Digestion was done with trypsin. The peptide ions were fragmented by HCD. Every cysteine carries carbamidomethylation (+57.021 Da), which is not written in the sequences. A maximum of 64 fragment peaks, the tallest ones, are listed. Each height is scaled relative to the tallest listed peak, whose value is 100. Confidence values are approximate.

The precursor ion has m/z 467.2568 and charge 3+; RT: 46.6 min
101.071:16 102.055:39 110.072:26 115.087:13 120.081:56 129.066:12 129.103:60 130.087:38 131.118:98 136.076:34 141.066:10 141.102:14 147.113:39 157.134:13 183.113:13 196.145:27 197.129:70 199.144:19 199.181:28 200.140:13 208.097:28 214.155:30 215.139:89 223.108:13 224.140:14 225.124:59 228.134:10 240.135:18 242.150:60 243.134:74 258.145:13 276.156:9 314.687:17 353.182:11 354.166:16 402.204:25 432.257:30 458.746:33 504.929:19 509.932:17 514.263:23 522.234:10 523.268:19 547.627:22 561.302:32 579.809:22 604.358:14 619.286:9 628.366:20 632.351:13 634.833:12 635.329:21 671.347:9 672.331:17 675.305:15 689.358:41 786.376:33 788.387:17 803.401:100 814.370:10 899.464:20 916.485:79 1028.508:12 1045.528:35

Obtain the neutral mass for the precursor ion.
Taking the proton mass 1.00728 off the m/z and then multiplying by 3 gives 1398.749 Da.

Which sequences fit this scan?
1) LQLELNQEREK (almost certain, 99%)

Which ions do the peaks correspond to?
147.113 y1 +K, 276.156 y2 +E, 432.257 y3 +R, 561.302 y4 +E, 689.358 y5 +Q, 803.401 y6 +N, 402.204 y6(2+), 916.485 y7 +L, 458.746 y7(2+), 1045.528 y8 +E, 523.268 y8(2+), 579.809 y9(2+) +L, 242.150 b2 +LQ, 129.103 y1-18, 130.087 y1-17, 258.145 y2-18, 671.347 y5-18, 672.331 y5-17, 786.376 y6-17, 899.464 y7-17, 1028.508 y8-17, 514.263 y8-18(2+), 634.833 y10-18(2+), 635.329 y10-17(2+), 224.140 b2-18, 225.124 b2-17, 214.155 a2, 200.140 int LN-28, 215.139 int LE-28, 228.134 int LN, 243.134 int LE, 101.071 Q immonium, 102.055 E immonium

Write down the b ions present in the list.
b2.

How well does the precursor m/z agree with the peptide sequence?
The m/z should be 467.2562 in theory, so the error is +1.3 ppm.